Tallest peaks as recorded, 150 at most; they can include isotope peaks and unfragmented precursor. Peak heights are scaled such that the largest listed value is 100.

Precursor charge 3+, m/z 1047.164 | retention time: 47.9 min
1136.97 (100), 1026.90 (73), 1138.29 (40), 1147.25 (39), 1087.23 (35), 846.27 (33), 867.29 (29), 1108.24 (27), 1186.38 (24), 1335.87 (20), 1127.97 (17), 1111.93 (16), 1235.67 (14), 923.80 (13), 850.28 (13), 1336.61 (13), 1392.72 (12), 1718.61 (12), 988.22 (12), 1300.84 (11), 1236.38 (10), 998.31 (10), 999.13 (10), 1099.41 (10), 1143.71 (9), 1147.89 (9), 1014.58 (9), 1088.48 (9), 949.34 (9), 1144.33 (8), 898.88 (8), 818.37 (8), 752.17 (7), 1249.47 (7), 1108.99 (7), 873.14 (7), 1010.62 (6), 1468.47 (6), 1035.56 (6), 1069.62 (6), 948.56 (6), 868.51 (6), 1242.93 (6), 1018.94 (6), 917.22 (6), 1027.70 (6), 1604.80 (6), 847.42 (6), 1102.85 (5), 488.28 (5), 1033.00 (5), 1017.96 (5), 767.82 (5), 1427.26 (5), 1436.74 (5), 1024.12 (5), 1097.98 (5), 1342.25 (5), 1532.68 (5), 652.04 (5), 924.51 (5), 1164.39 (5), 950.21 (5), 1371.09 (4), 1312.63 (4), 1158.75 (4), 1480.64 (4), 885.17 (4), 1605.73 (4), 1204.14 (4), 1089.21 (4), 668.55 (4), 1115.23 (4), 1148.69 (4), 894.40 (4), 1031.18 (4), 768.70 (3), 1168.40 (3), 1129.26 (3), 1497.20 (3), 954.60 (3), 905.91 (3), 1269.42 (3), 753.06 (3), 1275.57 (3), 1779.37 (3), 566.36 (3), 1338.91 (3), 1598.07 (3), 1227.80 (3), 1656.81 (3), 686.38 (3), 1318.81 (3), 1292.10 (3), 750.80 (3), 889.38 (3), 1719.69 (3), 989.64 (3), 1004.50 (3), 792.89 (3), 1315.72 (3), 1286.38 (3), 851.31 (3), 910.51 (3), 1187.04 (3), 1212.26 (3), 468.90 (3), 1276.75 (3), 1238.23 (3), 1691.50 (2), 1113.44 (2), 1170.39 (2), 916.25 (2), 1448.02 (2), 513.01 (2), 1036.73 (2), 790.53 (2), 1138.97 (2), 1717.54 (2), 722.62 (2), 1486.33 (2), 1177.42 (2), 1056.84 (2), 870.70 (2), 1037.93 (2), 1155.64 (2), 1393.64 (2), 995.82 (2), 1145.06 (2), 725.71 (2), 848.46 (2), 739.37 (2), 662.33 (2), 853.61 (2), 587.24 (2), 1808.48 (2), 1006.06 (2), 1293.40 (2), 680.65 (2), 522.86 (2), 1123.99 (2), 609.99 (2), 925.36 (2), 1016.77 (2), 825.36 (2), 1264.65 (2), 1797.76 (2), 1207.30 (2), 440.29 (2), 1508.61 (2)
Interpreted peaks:
846.27 → y10
917.22 → y11
1286.38 → y14
949.34 → y19++
998.31 → y20++
1026.90 → y21++
1108.24 → y22++
1136.97 → y23++
1186.38 → y24++
1235.67 → y25++
1300.84 → y26++
1335.87 → y27++
1392.72 → y28++
867.29 → b9
1087.23 → b11
1144.33 → b12
1111.93 → b21++
1147.25 → b22++
1099.41 → y22-H2O++
1127.97 → y23-H2O++
850.28 → b9-NH3
1138.29 → b22-H2O++
847.42 → y10 isotope
851.31 → b9-NH3 isotope
Best match: GANILAEVVGYGVTC[Carbamidomethyl]DAYHMTAPSADGSGAGK - 0.99
Modified residues: carbamidomethylation on C15 | Theoretical neutral mass: 3138.4386 Da | Matched intensity: 52% | Cleavages seen: 13 of 31 | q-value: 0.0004 | Protein: 3-oxoacyl-[acyl-carrier-protein] synthase 2 (C8U37_10974, A0A2T5IKG9) | Organism: Trichococcus patagoniensis

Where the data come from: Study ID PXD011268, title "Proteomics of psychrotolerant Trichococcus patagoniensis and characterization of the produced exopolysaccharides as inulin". The material is from Trichococcus patagoniensis. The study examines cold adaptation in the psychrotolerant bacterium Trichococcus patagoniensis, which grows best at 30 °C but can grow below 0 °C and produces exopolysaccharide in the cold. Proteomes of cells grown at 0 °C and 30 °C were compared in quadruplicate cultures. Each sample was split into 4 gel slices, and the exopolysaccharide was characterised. Cells lysed by French press; 40 µg protein run briefly on SDS gel, Coomassie stained, reduced and carbamidomethylated, cut into 4 slices, in-gel trypsin digestion; nanoLC–LTQ-Orbitrap XL MS/MS. Experimental condition: strain: DSM 18806T; material: cells; treatment: growth at 30 °C; extract: French press lysate, in-gel tryptic digest; fraction: gel slice b. Digest: trypsin. Fragmentation by CID. Low-resolution MS/MS; allow 0.5 m/z on fragment masses.